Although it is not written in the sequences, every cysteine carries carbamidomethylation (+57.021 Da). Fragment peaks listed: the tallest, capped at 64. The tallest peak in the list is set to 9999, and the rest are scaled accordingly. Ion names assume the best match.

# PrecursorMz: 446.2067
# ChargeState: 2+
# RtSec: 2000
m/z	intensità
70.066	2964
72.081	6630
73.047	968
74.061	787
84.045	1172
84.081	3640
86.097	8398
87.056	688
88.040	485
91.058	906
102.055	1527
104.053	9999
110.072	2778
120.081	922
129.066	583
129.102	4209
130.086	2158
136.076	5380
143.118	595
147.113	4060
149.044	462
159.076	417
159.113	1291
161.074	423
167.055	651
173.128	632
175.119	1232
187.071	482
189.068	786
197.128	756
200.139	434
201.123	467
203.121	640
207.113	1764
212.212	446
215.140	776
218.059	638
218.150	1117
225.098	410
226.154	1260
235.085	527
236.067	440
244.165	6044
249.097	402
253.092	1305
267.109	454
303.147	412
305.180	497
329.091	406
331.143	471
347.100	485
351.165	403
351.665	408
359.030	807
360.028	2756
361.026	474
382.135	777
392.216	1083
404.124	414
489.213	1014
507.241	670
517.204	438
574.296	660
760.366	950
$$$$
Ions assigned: 70.066 Imm-P, 84.045 Imm-E-18, 84.081 Imm-K-17, 86.097 Imm-L/I, 102.055 Imm-E, 104.053 Imm-M, 129.102 y1-18, 130.086 y1-17, 147.113 y1, 161.074 a2, 189.068 b2, 226.154 y2-18, 244.165 y2, 329.091 internal GEC-18, 331.143 internal CGI, 347.100 internal GEC, 404.124 internal GECG, 574.296 y5, 760.366 y7
Proposed peptide: MGECGIPK
Chance of being right: 50%
Also possible: MGECGLPK (prob. 50%)
Leucine and isoleucine cannot be told apart here.

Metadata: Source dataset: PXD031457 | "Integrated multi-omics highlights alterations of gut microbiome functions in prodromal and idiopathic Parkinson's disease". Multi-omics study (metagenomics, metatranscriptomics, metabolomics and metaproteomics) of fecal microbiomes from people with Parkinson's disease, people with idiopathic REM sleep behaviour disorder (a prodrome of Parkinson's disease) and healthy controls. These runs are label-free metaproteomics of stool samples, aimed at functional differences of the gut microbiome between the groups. Digestion protease: trypsin. The spectra were recorded on Q Exactive HF.